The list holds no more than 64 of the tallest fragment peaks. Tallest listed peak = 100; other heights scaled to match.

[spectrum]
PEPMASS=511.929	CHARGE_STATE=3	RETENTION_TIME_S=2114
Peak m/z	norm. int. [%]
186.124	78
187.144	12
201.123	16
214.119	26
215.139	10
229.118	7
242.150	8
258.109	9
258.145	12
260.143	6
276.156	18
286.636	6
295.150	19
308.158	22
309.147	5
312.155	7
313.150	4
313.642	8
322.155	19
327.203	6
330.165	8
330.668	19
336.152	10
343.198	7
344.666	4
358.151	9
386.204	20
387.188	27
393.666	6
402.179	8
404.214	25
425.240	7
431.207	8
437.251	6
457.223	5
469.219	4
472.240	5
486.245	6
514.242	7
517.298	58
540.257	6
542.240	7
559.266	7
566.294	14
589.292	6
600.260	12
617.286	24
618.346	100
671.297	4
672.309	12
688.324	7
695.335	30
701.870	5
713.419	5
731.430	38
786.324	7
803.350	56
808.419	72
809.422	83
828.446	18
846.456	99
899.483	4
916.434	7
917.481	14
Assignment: MKGNWADLTLQEK (99%)
Elemental formula: C67H108N18O21S
Intensity explained: 66%
Cleavages seen: 10 of 12
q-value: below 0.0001
Source protein: Cytochrome c oxidase polypeptide V (CTHT_0001220, G0RZ05)
Residues the ladder does not order: G3-N4, E12-K13
Assigned peaks: 618.35 y5, 846.46 y7, 186.12 int(KG), 517.30 y4, 803.35 b7, 731.43 y6, 387.19 y3-NH3, 404.21 y3, 617.29 b5, 386.20 y3-H2O, 828.45 y7-H2O, 276.16 y2, 201.12 int(DL-CO), 258.15 y2-H2O, 600.26 b5-NH3, 187.14 int(LT-CO), 215.14 int(LT), 336.15 b6-NH3++, 258.11 int(QE), 358.15 int(GNW), 330.17 int(DLT), 242.15 int(LQ), 402.18 b7++, 431.21 b4, 916.43 b8, 343.20 int(TLQ), 688.32 b6, 312.16 int(DLT-H2O), 229.12 int(DL), 786.32 b7-NH3, 260.14 b2, 486.25 int(KGNW), 589.29 a5, 393.67 b7-NH3++, 713.42 y6-H2O, 472.24 int(TLQE), 701.87 y12++, 309.15 b5++, 671.30 b6-NH3, 344.67 b6++, 899.48 y8-H2O
Probable second peptide in the scan: NVLEEYVR, 2+, precursor 511.27. Ions: 214.12 b2, 327.20 b3, 437.25 y3, 566.29 y4, 695.34 y5, 808.42 y6

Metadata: Taxonomy: Thermochaetoides thermophila. Digested with trypsin. Acquisition: HCD on Orbitrap Fusion Lumos.